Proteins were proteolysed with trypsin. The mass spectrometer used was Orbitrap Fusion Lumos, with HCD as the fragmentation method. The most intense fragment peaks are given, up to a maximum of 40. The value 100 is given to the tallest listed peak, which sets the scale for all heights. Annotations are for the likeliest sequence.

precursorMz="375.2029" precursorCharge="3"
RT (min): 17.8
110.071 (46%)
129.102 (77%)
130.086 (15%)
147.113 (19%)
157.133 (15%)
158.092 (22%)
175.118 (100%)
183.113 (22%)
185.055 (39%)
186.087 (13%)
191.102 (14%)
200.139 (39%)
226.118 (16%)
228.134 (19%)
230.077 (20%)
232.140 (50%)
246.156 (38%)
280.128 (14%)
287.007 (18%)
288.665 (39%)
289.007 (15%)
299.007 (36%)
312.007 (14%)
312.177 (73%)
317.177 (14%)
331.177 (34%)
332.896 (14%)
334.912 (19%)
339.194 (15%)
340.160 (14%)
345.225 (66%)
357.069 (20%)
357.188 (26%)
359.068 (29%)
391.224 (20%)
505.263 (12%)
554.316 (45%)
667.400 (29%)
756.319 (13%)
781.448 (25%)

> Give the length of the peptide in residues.
The peptide has 8 residues.

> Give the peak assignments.
175.118	y1+
312.177	y2+
554.316	y3+
667.400	y4+
781.448	y5+
391.224	y5++
230.077	b2+
158.092	y1-NH3+
110.071	imm H

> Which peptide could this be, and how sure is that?
DNINLK(gg)HR, confident

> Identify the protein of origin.
Titin (Ttn, A2ASS6), residues 22602 to 22609.

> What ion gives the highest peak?
The peak at m/z 175.118 is the ion y1+, which here means the last residue (R), charge 1+.

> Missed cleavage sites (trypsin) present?
Missed sites: 0.